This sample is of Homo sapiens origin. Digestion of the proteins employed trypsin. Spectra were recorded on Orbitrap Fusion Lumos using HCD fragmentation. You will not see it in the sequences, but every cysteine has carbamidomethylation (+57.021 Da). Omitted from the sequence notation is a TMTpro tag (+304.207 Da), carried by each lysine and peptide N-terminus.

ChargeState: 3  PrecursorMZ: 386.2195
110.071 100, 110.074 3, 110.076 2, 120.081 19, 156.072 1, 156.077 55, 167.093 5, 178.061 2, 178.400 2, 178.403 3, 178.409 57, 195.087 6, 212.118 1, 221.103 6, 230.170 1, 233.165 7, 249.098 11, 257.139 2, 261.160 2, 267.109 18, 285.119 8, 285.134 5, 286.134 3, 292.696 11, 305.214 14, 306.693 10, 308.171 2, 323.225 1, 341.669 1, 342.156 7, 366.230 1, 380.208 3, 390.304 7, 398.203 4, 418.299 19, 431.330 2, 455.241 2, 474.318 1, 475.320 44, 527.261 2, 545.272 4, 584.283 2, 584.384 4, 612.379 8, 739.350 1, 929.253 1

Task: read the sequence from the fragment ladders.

The precursor at m/z 386.2195 with charge 3+ has a neutral mass of 1155.637 Da.

y ions, from the C-terminus, starting at water plus a proton (19.018):
y1 156.077: +137.059 = H
y2 285.119: +129.042 = E
y3 398.203: +113.084 = L/I
y4 545.272: +147.069 = F
y6 739.350: +194.078 = perhaps G + H (order unknown)
From the end of the y ladder to the whole peptide (MH+): 417.29 = L/I with the terminal +304.21

From the N-terminus, the b series, with one proton (1.007) as its origin:
b1 418.299: +417.292 = L/I with the terminal +304.21
b2 475.320: +57.021 = G
b3 612.379: +137.059 = H

LGHFLEH, calculated mass 1155.636 Da, is the peptide that was matched. These steps cannot tell L from I.

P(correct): 99%
Ion assignments: 110.071 (imm. H), 120.081 (imm. F), 156.077 (y1), 167.093 (internal GH-CO), 195.087 (internal GH), 233.165 (internal FL-CO), 257.139 (internal HF-CO), 261.160 (internal FL), 267.109 (y2-H2O), 285.119 (y2), 285.134 (internal HF), 305.214 (intact tag), 306.693 (b3²⁺), 341.669 (y5²⁺), 342.156 (internal GHF), 390.304 (a1), 398.203 (y3), 418.299 (b1), 455.241 (internal GHFL), 475.320 (b2), 527.261 (y4-H2O), 545.272 (y4), 584.384 (a3), 612.379 (b3), 739.350 (y6)